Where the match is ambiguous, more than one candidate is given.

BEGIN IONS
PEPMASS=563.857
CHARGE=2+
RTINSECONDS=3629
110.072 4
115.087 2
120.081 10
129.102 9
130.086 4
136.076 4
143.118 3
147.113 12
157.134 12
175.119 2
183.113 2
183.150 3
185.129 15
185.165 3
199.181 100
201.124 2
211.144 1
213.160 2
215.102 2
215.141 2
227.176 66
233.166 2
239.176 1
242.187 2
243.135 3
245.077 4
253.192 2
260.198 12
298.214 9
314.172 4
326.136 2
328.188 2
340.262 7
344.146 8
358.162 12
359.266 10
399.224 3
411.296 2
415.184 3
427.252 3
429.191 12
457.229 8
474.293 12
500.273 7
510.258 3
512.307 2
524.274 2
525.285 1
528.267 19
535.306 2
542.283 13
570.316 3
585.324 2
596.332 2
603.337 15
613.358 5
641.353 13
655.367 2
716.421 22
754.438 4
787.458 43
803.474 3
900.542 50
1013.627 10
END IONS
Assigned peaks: [(147.113, "y1+ +K"), (260.198, "y2+ +L"), (359.266, "y3+ +V"), (474.293, "y4+ +D"), (603.337, "y5+ +E"), (716.421, "y6+ +I"), (787.458, "y7+ +A"), (900.542, "y8+ +I"), (1013.627, "y9+ +L"), (227.176, "b2+ +IL"), (340.262, "b3+ +I"), (411.296, "b4+ +A"), (129.102, "y1-H2O+"), (130.086, "y1-NH3+"), (242.187, "y2-H2O+"), (585.324, "y5-H2O+"), (199.181, "a2+"), (157.134, "IA-CO internal"), (185.129, "IA internal"), (185.165, "VL-CO internal"), (213.160, "VL internal"), (215.102, "DV internal"), (215.141, "IE-CO internal"), (243.135, "IE internal"), (245.077, "ED internal"), (298.214, "LIA internal"), (314.172, "AIE internal"), (326.136, "EDV-H2O internal"), (328.188, "DVL internal"), (344.146, "EDV internal"), (358.162, "IED internal"), (457.229, "IEDV internal")]
Peptide candidates:
  ILIAIEDVLK [low]
  ILLAIEDVLK [low]
The sequence fits with Ile and with Leu.
Precursor neutral mass: 1125.699 Da

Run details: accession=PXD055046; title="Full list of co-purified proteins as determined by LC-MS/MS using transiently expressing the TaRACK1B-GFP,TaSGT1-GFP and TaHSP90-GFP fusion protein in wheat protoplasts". Organism: Triticum aestivum. Conditions of this sample: material: protoplasts; genotype: transient expression of TaSGT1-GFP; treatment: bait TaSGT1-GFP; time: 16 h after transfection; extract: immunoprecipitation eluate. Enzymatic digestion was performed using trypsin. Spectra were acquired by HCD fragmentation.